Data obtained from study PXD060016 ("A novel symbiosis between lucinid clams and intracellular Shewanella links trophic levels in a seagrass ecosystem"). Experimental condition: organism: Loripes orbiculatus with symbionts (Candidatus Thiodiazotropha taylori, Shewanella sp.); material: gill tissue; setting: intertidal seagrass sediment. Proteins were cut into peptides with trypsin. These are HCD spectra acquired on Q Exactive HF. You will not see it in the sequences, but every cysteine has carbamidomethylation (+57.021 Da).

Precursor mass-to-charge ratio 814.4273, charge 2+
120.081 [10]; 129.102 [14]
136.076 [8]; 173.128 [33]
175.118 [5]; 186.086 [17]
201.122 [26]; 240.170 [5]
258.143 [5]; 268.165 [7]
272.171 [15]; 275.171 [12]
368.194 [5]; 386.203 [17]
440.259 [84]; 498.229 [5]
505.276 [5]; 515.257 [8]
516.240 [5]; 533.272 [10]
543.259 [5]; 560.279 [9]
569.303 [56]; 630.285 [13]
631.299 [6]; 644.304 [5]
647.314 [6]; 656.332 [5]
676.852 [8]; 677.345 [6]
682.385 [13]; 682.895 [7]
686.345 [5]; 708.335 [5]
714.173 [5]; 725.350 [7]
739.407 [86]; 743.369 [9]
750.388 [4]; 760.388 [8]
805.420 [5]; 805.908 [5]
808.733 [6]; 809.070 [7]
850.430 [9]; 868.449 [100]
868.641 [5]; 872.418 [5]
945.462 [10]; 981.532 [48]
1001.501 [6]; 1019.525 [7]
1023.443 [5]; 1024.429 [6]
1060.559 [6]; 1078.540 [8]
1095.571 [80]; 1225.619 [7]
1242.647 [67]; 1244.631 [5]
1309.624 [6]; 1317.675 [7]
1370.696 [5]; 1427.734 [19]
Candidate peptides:
#1 SLGQFNLEGIEPAPR	99%
Elemental formula: C72H114N20O23 | Bond coverage: 12 of 14 | Precursor neutral mass: 1626.840 Da | Residues the ladder does not order: S1-L2, P12-A13
Marked peaks: 120.081: immonium F, 173.128: a2, 175.118: y1, 186.086: int(GQ), 201.122: b2, 258.143: b3, 272.171: y2, 368.194: b4-H2O, 386.203: b4, 440.259: y4, 505.276: a5, 515.257: b5-H2O, 516.240: b5-NH3, 533.272: b5, 569.303: y5, 630.285: b6-NH3, 647.314: b6, 676.852: y12-H2O^2+, 677.345: y12-NH3^2+, 682.385: y6, 739.407: y7, 743.369: b7-NH3, 760.388: b7, 805.420: precursor-H2O^2+, 805.908: precursor-NH3^2+, 850.430: y8-H2O, 868.449: y8, 872.418: b8-NH3, 981.532: y9, 1078.540: y10-NH3, 1095.571: y10, 1225.619: y11-NH3, 1242.647: y11, 1370.696: y12, 1427.734: y13